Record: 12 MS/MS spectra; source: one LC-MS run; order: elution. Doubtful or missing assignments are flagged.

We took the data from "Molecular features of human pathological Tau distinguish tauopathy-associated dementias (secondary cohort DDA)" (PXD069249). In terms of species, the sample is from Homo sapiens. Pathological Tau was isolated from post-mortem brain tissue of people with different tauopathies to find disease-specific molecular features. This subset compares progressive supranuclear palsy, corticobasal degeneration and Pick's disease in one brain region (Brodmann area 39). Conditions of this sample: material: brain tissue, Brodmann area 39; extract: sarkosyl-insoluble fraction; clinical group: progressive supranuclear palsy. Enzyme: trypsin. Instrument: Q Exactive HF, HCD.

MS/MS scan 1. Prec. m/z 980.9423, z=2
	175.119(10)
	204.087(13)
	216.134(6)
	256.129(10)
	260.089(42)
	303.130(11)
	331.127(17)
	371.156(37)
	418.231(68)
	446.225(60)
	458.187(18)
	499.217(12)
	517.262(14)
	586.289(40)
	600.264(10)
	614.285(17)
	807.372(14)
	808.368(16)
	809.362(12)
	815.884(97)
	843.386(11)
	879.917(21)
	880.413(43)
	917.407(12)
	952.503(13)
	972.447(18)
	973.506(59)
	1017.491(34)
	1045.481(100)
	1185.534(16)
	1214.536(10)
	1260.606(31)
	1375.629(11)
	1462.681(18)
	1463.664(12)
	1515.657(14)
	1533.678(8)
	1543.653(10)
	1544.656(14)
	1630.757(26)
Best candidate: SDGAPASDSKPGSSEAAPS[+27.9949]SK - outside chance or SDGAPASDSKPGSSEAAPSS[+27.9949]K - outside chance
Localization is not certain.
Peak identities (top candidate): 446.225 y4, 517.262 y5, 1045.481 y11, 1260.606 y13, 1375.629 y14, 1462.681 y15, 1533.678 y16, 1630.757 y17, 815.884 y17++, 879.917 y19++, 260.089 b3, 331.127 b4, 499.217 b6, 1515.657 b17, 216.134 y2-H2O, 807.372 y17-NH3++, 303.130 a4, 256.129 internal-PAS, 371.156 internal-PASD, 458.187 internal-PASDS, 880.413 y19++ 13C

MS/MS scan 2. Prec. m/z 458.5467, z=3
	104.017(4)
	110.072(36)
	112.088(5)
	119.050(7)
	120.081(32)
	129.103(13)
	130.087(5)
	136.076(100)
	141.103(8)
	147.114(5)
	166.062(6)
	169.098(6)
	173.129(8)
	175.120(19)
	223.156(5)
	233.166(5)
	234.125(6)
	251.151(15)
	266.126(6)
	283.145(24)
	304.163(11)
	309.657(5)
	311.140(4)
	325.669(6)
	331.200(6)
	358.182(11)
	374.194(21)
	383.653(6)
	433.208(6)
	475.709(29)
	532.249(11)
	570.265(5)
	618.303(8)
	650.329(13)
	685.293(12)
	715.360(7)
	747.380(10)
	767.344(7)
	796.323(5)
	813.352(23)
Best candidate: YFLHQS[+27.9949]HEER - probable
Modified residues: formylation on S6
Elemental formula: C61H84N18O19
Bonds covered: 8 of 9
Residues the ladder does not order: Y1-F2
Peak identities: 175.120 y1, 304.163 y2, 433.208 y3, 570.265 y4, 685.293 y5, 813.352 y6, 475.709 y7++, 532.249 y8++, 311.140 b2, 796.323 y6-NH3, 283.145 a2, 223.156 internal-LH-CO, 251.151 internal-LH, 266.126 internal-HQ, 110.072 immonium H, 112.088 immonium R-NH3, 120.081 immonium F, 136.076 immonium Y

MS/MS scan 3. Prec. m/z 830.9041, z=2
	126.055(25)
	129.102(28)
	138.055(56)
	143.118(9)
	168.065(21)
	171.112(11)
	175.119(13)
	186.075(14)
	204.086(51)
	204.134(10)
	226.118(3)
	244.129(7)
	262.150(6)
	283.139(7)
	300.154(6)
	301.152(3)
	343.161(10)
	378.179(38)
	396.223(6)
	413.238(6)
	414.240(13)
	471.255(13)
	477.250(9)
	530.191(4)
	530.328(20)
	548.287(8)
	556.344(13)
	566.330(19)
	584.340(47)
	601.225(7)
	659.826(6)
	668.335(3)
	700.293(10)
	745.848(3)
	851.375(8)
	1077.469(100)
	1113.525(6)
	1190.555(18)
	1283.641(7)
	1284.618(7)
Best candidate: AVGDKLPEC[+71.0371]EAVC[+71.0371]GK - secure
Modified residues: propionamide on C9 and propionamide on C13
Elemental formula: C69H117N19O24S2
Bonds covered: 9 of 14
Residues the ladder does not order: A1-V2, G3-D4, P7-E8, C9-E10, G14-K15
Peak identities: 204.134 y2, 378.179 y3, 477.250 y4, 548.287 y5, 851.375 y7, 1077.469 y9, 1190.555 y10, 659.826 y11++, 745.848 y13++, 171.112 b2, 343.161 b4, 471.255 b5, 584.340 b6, 1113.525 b10, 1283.641 b12, 129.102 y1-H2O, 566.330 b6-H2O, 143.118 a2, 556.344 a6, 244.129 internal-DK, 300.154 internal-EAV, 301.152 internal-GDK, 530.191 internal-PEC[+71.0371]E, 601.225 internal-PEC[+71.0371]EA, 700.293 internal-PEC[+71.0371]EAV

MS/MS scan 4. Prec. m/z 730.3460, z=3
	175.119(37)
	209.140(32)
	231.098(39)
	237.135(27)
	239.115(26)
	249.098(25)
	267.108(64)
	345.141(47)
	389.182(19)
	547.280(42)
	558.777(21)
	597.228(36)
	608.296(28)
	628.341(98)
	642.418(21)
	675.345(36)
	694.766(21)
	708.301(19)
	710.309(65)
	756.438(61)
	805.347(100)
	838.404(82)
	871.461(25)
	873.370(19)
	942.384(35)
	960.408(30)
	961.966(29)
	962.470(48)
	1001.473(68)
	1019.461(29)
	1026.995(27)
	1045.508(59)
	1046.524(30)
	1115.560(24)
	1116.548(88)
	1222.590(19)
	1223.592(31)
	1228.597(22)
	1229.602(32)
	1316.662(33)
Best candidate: HESENLYSIAC[+71.0371]DKPQQ[+0.9840]VR - uncertain or HESENLYSIAC[+71.0371]DKPQ[+0.9840]QVR - uncertain
Localization is not certain.
Peak identities (top candidate): 175.119 y1, 628.341 y5, 756.438 y6, 871.461 y7, 1045.508 y8, 1116.548 y9, 558.777 y9++, 1316.662 y11, 961.966 y16++, 267.108 b2, 597.228 b5, 710.309 b6, 873.370 b7, 960.408 b8, 249.098 b2-H2O, 708.301 b12-H2O++, 239.115 a2, 962.470 y16++ 13C

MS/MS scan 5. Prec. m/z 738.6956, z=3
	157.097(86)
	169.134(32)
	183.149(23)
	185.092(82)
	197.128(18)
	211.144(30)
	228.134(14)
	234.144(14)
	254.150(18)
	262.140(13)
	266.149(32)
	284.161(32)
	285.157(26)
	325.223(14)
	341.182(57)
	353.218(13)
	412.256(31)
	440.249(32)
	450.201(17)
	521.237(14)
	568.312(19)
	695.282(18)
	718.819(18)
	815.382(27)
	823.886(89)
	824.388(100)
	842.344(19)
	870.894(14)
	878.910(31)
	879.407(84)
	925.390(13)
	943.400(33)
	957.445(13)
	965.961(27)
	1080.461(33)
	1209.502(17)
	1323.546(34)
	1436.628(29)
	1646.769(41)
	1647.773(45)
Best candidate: SPVGVQPILNEHTFC[+71.0371]AGMS[+27.9949]K - probable
Modified residues: propionamide on C15 and formylation on S19
Elemental formula: C96H152N26O30S2
Bonds covered: 14 of 19
Residues the ladder does not order: S1-P2, P7-I8, T13-F14, G17-M18, S19-K20
Peak identities: 262.140 y2, 450.201 y4, 521.237 y5, 695.282 y6, 943.400 y8, 1080.461 y9, 1209.502 y10, 1323.546 y11, 1436.628 y12, 718.819 y12++, 1646.769 y14, 823.886 y14++, 965.961 y17++, 185.092 b2, 284.161 b3, 341.182 b4, 440.249 b5, 568.312 b6, 925.390 y8-H2O, 878.910 y15-H2O++, 879.407 y15-NH3++, 957.445 y17-NH3++, 266.149 b3-H2O, 157.097 a2, 412.256 a5, 169.134 internal-PV-CO, 183.149 internal-PI-CO, 197.128 internal-PV, 211.144 internal-PI, 228.134 internal-VQ, 254.150 internal-PVG, 285.157 internal-GVQ, 353.218 internal-PVGV, 824.388 y14++ 13C, 1647.773 y14 13C

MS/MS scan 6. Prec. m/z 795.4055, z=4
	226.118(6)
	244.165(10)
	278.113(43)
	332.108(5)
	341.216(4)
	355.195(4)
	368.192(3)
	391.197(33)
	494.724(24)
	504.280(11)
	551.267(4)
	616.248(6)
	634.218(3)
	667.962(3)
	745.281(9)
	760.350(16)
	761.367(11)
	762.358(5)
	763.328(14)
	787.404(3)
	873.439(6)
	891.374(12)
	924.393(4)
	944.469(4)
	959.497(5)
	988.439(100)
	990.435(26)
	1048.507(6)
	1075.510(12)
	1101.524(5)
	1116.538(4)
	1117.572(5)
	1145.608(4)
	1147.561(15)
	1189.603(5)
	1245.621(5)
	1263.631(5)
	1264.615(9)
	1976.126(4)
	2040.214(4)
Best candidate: YNILPEKEEFPFALGVQTLPQTC[+71.0371]DEPK via the M+1 peak - probable
Modified residues: propionamide on C23
Elemental formula: C145H221N33O45S
Bonds covered: 8 of 26
Residues the ladder does not order: Y1-N2, P5-F10, P11-T18, P20-Q21, T22-E25, P26-K27
Peak identities: 244.165 y2, 763.328 y6, 988.439 y8, 494.724 y8++, 1101.524 y9, 551.267 y9++, 278.113 b2, 391.197 b3, 504.280 b4, 1263.631 b10, 355.195 y3-H2O, 1245.621 b10-H2O, 226.118 internal-PQ, 341.216 internal-NIL, 745.281 internal-PQTC[+71.0371]DE, 760.350 internal-PEKEEF

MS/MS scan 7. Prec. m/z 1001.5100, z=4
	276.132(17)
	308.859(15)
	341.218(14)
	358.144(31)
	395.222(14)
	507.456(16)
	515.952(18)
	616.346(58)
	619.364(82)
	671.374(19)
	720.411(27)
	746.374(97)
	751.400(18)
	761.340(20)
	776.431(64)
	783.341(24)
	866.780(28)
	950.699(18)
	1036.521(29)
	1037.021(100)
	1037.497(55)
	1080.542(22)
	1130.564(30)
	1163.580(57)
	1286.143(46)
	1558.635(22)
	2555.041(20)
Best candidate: LQFQVPEGLC[+71.0371]ASSPTLTSPMEYPSPVNSLHTPPLHR via the M+1 peak - uncertain
Peak identities: 619.364 y5, 720.411 y6, 776.431 y14++, 1036.521 y18++, 1130.564 y20++, 1286.143 y23++, 616.346 b5, 358.144 internal-PME, 1037.021 y18++ 13C

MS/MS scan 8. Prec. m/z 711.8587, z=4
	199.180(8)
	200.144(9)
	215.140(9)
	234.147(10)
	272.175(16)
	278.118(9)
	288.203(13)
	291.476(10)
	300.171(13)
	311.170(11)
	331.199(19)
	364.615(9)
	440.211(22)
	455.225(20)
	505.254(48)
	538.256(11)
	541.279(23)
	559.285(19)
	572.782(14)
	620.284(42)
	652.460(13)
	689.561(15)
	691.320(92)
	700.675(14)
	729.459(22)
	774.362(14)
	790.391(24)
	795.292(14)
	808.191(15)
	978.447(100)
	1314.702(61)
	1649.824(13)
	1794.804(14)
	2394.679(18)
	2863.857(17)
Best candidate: WLPAAATFPVQDPASGAALGMVADC[+71.0371]GVR via the M+2 peak - uncertain
Peak identities: 505.254 y4, 620.284 y5, 691.320 y6, 790.391 y7, 978.447 y9, 300.171 b2, 572.782 y11-H2O++, 272.175 a2, 311.170 internal-PAAA, 440.211 internal-PVQD, 455.225 internal-PASGAA, 559.285 internal-PAAATF

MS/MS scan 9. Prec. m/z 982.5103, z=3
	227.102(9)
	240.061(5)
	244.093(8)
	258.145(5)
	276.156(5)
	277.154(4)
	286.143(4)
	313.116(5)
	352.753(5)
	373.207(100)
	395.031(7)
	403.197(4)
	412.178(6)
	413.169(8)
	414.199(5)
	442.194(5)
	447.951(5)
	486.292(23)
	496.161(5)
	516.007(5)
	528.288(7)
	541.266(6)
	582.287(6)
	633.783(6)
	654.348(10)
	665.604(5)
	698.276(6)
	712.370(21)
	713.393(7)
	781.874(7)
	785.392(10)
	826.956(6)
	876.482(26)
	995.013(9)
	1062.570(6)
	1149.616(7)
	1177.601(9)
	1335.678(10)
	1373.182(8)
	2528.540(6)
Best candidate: AVDQSVLLMKPDAELS[+27.9949]ASSVYNLLPEK - outside chance or AVDQSVLLMKPDAELSAS[+27.9949]SVYNLLPEK - outside chance
Localization is not certain.
Peak identities (top candidate): 276.156 y2, 373.207 y3, 486.292 y4, 876.482 y7, 1149.616 y10, 1335.678 y12, 995.013 y18++, 286.143 b3, 414.199 b4, 582.287 b6-H2O, 258.145 a3, 227.102 internal-PE, 244.093 internal-DQ, 413.169 internal-PDAE

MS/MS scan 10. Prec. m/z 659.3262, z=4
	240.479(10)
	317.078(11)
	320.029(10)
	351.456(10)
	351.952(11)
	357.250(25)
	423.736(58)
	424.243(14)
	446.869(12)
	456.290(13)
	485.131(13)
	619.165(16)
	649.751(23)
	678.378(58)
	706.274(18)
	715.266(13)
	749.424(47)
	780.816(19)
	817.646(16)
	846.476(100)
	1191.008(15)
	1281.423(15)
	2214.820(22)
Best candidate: KLRWFDETSNIENNAENSHSLK via the M+2 peak - outside chance
Peak identities: 846.476 b6, 423.736 b6++

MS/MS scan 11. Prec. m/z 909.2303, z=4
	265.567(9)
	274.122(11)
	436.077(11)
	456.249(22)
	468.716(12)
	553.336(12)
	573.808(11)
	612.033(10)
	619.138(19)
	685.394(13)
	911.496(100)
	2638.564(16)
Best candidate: C[+71.0371]VASNAYGVAQSVVNLSVHGPPTVSVLPEGPVWVK via the M+2 peak - uncertain
Peak identities: 685.394 y6, 911.496 y8, 456.249 y8++, 274.122 b2

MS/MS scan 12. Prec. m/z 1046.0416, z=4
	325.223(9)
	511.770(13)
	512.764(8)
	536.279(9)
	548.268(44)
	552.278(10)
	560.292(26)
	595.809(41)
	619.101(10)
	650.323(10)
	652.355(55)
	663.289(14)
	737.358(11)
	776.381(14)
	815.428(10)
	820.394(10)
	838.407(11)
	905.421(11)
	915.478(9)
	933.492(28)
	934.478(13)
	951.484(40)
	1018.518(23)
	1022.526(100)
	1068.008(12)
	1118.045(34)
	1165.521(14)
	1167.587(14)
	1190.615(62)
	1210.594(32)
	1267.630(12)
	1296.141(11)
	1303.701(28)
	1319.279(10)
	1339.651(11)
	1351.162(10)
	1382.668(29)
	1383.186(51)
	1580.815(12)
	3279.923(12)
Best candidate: AVDHINSTIAPALISSGLSVVEQEKLDNLM[+15.9949]LELDGTENK via the M+1 peak - uncertain or AVDHINSTIAPALISSGLSVVEQEKLDN[+0.9840]LM[+15.9949]LELDGTENK - outside chance or AVDHINSTIAPALISSGLSVVEQ[+0.9840]EKLDNLM[+15.9949]LELDGTENK - outside chance
Peak identities (top candidate): 548.268 y5, 663.289 y6, 776.381 y7, 905.421 y8, 1018.518 y9, 1165.521 y10, 1068.008 y18++, 1210.594 y21++, 1382.668 y25++, 536.279 b5, 650.323 b6, 737.358 b7, 838.407 b8, 951.484 b9, 1022.526 b10, 511.770 b10++, 560.292 b11++, 1190.615 b12, 595.809 b12++, 1303.701 b13, 652.355 b13++, 820.394 b8-H2O, 933.492 b9-H2O, 815.428 b17-H2O++, 915.478 b19-H2O++